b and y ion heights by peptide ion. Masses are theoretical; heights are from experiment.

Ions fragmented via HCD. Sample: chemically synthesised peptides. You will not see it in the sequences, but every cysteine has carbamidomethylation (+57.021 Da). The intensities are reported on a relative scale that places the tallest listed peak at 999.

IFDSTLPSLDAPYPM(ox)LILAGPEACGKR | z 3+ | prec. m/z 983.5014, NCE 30
175.12|141 (y1)
261.16|197 (b2)
360.24|42 (y3)
376.19|295 (b3)
409.20|42 (y7 2+)
437.71|42 (y8 2+)
463.22|56 (b4)
473.23|42 (y9 2+)
520.27|70 (y4)
529.77|42 (y10 2+)
564.27|253 (b5)
586.32|14 (y11 2+)
591.30|113 (y5)
677.35|141 (b6)
716.38|84 (y13 2+)
764.90|352 (y14 2+)
817.40|183 (y7)
846.43|14 (y15 2+)
874.42|577 (y8)
894.96|338 (y16 2+)
930.48|281 (y17 2+)
945.46|394 (y9)
987.99|84 (y18 2+)
1044.53|28 (y19 2+)
1058.54|380 (y10)
1088.05|28 (y20 2+)
1136.58|999 (y21 2+)
1160.58|28 (b11)
1171.63|141 (y11)
1193.12|70 (y22 2+)
1243.64|28 (y23 2+)
1284.71|70 (y12)
1287.16|28 (y24 2+)
1344.67|28 (y25 2+)
1528.80|169 (y14)
1788.91|56 (y16)

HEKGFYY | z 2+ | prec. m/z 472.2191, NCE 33
182.08|999 (y1)
267.11|509 (b2)
300.15|100 (b5 2+)
345.14|180 (y2)
381.68|180 (b6 2+)
395.20|80 (b3)
452.23|160 (b4)
599.29|400 (b5)
677.33|70 (y5)
762.36|230 (b6)
806.37|60 (y6)

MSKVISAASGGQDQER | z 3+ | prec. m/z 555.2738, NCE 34
175.12|310 (y1)
219.08|60 (b2)
304.16|140 (y2)
338.16|70 (y5 2+)
347.17|60 (b3)
359.20|40 (b7 2+)
366.67|50 (y6 2+)
394.72|30 (b8 2+)
395.18|60 (y7 2+)
432.22|450 (y3)
438.24|20 (b9 2+)
438.69|60 (y8 2+)
446.24|140 (b4)
474.21|20 (y9 2+)
547.25|749 (y4)
559.33|90 (b5)
646.36|70 (b6)
675.31|300 (y5)
717.40|210 (b7)
732.33|579 (y6)
745.35|20 (b15 2+)
788.43|90 (b8)
789.35|999 (y7)
875.47|30 (b9)
876.38|789 (y8)
947.42|140 (y9)
1018.45|40 (y10)
1105.49|40 (y11)

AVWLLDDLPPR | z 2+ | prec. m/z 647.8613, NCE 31
171.11|200 (b2)
175.12|200 (y1)
272.17|410 (y2)
357.19|500 (b3)
369.22|769 (y3)
470.28|190 (b4)
482.31|519 (y4)
583.36|40 (b5)
597.34|210 (y5)
712.36|579 (y6)
813.41|40 (b7)
825.45|999 (y7)
926.50|20 (b8)
938.53|440 (y8)
1124.61|330 (y9)

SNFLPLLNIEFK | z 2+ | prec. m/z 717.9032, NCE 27
202.08|310 (b2)
294.18|20 (y2)
349.15|649 (b3)
423.22|10 (y3)
462.23|90 (b4)
487.29|100 (y8 2+)
536.31|10 (y4)
543.83|20 (y9 2+)
650.35|40 (y5)
763.43|40 (y6)
876.52|20 (y7)
973.57|999 (y8)
1086.66|100 (y9)
1233.72|40 (y10)